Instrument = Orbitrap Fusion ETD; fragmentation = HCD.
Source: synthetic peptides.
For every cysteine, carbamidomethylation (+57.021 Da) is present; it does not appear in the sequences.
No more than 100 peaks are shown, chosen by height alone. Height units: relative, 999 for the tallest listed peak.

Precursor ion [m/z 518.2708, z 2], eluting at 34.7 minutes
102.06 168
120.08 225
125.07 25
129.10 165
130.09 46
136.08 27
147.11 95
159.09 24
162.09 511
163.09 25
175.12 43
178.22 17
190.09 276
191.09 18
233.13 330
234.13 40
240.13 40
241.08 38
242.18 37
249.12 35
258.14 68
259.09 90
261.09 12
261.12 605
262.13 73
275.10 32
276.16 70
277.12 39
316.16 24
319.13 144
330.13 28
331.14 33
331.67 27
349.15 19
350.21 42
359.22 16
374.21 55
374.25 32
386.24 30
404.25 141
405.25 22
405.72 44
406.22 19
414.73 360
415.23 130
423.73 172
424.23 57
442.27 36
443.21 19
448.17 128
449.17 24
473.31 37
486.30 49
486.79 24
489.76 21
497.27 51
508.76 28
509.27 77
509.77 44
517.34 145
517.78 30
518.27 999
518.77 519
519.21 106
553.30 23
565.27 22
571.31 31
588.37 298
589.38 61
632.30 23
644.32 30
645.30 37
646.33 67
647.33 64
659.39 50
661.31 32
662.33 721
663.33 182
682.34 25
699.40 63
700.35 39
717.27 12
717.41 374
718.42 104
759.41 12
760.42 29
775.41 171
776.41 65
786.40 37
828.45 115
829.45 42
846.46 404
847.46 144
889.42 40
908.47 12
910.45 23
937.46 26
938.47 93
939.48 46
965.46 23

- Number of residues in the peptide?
  Length: 8 residues.

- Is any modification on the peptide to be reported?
  Yes, it is modified: acetylation on the N-terminus.

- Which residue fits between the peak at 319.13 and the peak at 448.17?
  The interval measures 129.04 and matches glutamate (E), residue mass 129.04.

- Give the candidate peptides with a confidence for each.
  [+42.0106]-FEEALKEK
Match confidence: good, 90%
Alternative assignments: none

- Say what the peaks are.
  147.11 → y1
276.16 → y2
404.25 → y3
588.37 → y5
717.41 → y6
846.46 → y7
423.73 → y7++
190.09 → b1
319.13 → b2
448.17 → b3
632.30 → b5
129.10 → y1-H2O
130.09 → y1-NH3
258.14 → y2-H2O
386.24 → y3-H2O
699.40 → y6-H2O
350.21 → y6-H2O++
828.45 → y7-H2O
414.73 → y7-H2O++
162.09 → a1
509.27 → precursor-H2O++
518.27 → precursor++
241.08 → EE-H2O internal
242.18 → LK internal
259.09 → EE internal
330.13 → EEA internal
442.27 → EALK internal
443.21 → EEAL internal
102.06 → imm. E
120.08 → imm. F
163.09 → a1 isotope
191.09 → b1 isotope
405.25 → y3 isotope
415.23 → y7-H2O++ isotope
424.23 → y7++ isotope
449.17 → b3 isotope
509.77 → precursor-H2O++ isotope
518.77 → precursor++ isotope
589.38 → y5 isotope
718.42 → y6 isotope
829.45 → y7-H2O isotope
847.46 → y7 isotope

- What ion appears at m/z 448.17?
  The ion b3 accounts for m/z 448.17: the first 3 residues (FEE), charge 1+.

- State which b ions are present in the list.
  b1, b2, b3 and b5.

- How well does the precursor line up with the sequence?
  The deviation from the calculated m/z of 518.2715 is -1.3 ppm.

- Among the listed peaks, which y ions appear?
  y1, y2, y3, y5, y6 and y7.